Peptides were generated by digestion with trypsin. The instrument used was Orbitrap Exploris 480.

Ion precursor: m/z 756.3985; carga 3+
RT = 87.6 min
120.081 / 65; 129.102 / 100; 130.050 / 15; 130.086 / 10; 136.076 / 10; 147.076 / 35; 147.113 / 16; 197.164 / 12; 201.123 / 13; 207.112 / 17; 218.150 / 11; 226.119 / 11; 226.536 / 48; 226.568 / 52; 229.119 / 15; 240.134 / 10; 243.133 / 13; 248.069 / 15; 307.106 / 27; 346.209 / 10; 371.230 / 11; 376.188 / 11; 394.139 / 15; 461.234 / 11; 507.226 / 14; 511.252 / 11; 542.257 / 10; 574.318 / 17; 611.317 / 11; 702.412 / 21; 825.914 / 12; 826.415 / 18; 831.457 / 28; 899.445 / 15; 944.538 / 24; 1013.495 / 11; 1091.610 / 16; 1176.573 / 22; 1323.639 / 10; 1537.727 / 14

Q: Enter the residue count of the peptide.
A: Its length is 19 residues.

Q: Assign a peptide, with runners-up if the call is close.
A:
#1 KLEVFLDDSEFLEKLDQAK (prob. 99%)

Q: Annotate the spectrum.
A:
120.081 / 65 F immonium; 129.102 / 100 y1-18; 130.050 / 15 ?; 130.086 / 10 y1-17; 136.076 / 10 ?; 147.076 / 35 ?; 147.113 / 16 y1; 197.164 / 12 ?; 201.123 / 13 y2-17; 207.112 / 17 ?; 218.150 / 11 y2; 226.119 / 11 ?; 226.536 / 48 ?; 226.568 / 52 ?; 229.119 / 15 int. EV; 240.134 / 10 ?; 243.133 / 13 int. LE; 248.069 / 15 ?; 307.106 / 27 ?; 346.209 / 10 y3; 371.230 / 11 b3; 376.188 / 11 int. EVF; 394.139 / 15 ?; 461.234 / 11 y4; 507.226 / 14 ?; 511.252 / 11 ?; 542.257 / 10 ?; 574.318 / 17 y5; 611.317 / 11 ?; 702.412 / 21 y6; 825.914 / 12 y14^2; 826.415 / 18 y14^2+i; 831.457 / 28 y7; 899.445 / 15 y15^2; 944.538 / 24 y8; 1013.495 / 11 y17^2; 1091.610 / 16 y9; 1176.573 / 22 b10; 1323.639 / 10 b11; 1537.727 / 14 y13

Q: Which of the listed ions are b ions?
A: b3, b10 and b11.

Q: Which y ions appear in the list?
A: y1, y2, y3, y4, y5, y6, y7, y8, y9, y13, y14, y15 and y17.